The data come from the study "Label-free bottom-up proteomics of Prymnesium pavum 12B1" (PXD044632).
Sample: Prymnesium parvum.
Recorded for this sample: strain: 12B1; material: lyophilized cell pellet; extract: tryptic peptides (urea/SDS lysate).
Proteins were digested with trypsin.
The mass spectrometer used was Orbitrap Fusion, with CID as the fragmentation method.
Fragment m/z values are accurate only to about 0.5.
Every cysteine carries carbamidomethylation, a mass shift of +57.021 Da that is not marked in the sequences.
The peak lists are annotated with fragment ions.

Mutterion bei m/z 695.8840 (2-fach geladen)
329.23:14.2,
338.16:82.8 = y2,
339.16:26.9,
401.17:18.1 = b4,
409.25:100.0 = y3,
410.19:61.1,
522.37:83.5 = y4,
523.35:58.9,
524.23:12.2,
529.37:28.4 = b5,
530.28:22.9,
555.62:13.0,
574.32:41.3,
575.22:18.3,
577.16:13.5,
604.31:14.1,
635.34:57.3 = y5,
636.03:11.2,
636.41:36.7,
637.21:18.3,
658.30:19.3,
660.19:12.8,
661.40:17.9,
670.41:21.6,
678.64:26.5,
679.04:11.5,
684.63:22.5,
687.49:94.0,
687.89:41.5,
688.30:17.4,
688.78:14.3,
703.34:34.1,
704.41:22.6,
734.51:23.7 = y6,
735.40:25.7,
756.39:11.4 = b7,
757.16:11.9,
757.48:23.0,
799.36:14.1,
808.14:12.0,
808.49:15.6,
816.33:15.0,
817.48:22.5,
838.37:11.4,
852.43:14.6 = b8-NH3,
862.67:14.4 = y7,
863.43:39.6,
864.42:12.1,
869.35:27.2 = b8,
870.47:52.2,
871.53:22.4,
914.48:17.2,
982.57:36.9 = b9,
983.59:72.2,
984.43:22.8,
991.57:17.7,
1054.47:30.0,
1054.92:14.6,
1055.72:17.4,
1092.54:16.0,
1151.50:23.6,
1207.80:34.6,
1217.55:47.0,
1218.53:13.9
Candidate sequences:
1. ALDTQQVLLAYR [confident, 99%]
Modified residues: none; Elemental formula: C62H103N17O19; Monoisotopic mass: 1389.7616 Da; Error: -5.9 ppm; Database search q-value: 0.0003; From protein: PX domain-containing protein (AB1Y20_005822, A0AB34J425); Protein positions: 660-671; Neutral mass: 1389.753 Da; Order not fixed by the main ion series: A1-T4, Y11-R12